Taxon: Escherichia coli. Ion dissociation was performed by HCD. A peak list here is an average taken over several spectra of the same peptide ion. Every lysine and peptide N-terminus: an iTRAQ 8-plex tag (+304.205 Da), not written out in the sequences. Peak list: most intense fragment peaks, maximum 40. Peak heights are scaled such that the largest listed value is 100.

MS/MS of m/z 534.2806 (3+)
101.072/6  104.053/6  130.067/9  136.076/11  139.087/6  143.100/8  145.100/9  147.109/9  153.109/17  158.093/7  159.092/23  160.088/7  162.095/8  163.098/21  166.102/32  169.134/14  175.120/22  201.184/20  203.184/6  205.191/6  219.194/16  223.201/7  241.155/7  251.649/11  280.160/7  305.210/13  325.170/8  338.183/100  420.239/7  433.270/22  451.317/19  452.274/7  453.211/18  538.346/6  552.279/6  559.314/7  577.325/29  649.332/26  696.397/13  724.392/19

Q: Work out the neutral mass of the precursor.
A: Applying (m/z − 1.00728) × 3 yields 1599.820 Da.

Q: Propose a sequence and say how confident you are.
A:
- QSGFLDPVN[Deamidated]YR [high]

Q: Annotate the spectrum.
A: [(175.120, "y1"), (338.183, "y2"), (453.211, "y3"), (552.279, "y4"), (649.332, "y5"), (325.170, "y5^2+"), (433.270, "b1"), (577.325, "b3"), (724.392, "b4"), (158.093, "y1-NH3"), (559.314, "b3-H2O"), (696.397, "a4"), (101.072, "imm(Q)"), (136.076, "imm(Y)"), (305.210, "tag ion")]

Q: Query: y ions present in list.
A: y1, y2, y3, y4 and y5.

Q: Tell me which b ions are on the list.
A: b1, b3 and b4.

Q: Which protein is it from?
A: Outer membrane protein Slp (slp, P37194), residues 98 to 108.